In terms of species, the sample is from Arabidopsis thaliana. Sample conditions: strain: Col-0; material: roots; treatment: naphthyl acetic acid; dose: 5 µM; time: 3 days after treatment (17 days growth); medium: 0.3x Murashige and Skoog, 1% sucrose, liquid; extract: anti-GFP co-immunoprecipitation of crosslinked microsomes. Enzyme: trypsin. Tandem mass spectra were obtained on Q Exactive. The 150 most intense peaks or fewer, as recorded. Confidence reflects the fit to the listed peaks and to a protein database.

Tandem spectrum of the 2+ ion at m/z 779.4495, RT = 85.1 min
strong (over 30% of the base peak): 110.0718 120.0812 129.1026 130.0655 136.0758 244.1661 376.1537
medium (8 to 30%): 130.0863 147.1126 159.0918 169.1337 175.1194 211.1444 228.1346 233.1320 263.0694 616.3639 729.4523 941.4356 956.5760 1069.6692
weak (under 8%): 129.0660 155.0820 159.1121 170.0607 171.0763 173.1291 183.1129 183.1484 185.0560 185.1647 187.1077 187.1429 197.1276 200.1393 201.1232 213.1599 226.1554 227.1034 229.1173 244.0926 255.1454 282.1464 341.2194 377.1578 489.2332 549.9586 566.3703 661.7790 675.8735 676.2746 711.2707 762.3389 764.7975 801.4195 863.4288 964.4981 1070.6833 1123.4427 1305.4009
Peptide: LDM[+15.9949]IINLLATSLPK - secure
PTMs: oxidation on M3; Monoisotopic mass: 1556.8848 Da; Error: -0.2 ppm; Matched intensity: 39%; Backbone bonds with an ion: 8 of 13; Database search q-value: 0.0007; Order taken from the database: L1-D2, N6-L7, A9-L12
Peak labels:
b3	376.1537
y1-H2O	129.1026
y2	244.1661
y10	1069.6692
y1-NH3	130.0863
y1	147.1126
y7	729.4523
y6	616.3639
y9	956.5760
internal-IIN	341.2194
b4	489.2332
b2	229.1173
a2	201.1232
y2-H2O	226.1554
b3 isotope	377.1578